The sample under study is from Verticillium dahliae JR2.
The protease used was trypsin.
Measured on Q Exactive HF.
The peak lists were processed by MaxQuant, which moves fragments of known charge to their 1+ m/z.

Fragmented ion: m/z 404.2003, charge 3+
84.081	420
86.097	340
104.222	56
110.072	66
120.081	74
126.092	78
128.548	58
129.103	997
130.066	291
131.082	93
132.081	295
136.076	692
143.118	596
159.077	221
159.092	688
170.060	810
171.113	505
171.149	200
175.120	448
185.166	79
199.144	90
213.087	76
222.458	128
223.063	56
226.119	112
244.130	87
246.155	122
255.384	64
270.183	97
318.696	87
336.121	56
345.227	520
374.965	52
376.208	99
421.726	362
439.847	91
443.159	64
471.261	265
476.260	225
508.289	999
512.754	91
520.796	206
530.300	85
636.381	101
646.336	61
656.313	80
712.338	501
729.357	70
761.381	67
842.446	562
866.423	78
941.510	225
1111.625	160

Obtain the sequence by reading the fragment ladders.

Precursor m/z 404.2003 at 3+ works out to 1209.579 Da neutral mass.

For the y series, read from the C-terminus and start from water plus a proton (19.018):
y1 175.120: +156.102 = R
y2 246.155: +71.035 = A
y3 345.227: +99.072 = V
y4 508.289: +163.062 = Y
y5 636.381: +128.092 = K
y7 866.423: +230.042 = perhaps D + D
Gap from the last y ion to MH+: 344.16 = an open gap

That gives {344.16}{230.042}KYVAR; these steps do not settle the rest.

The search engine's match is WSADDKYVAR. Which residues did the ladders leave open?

344.16 Da is WSA, whose residues add up to 344.148.
230.042 Da is DD, whose residues add up to 230.054.
Its calculated mass is 1209.578 Da, and the precursor gives 1209.579.

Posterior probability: 0.99
Assignments: 84.081 imm K-NH3; 136.076 imm Y; 159.092 imm W; 175.120 y1+; 246.155 y2+; 318.696 y5++; 345.227 y3+; 376.208 y6++; 508.289 y4+; 512.754 y9++; 636.381 y5+; 866.423 y7+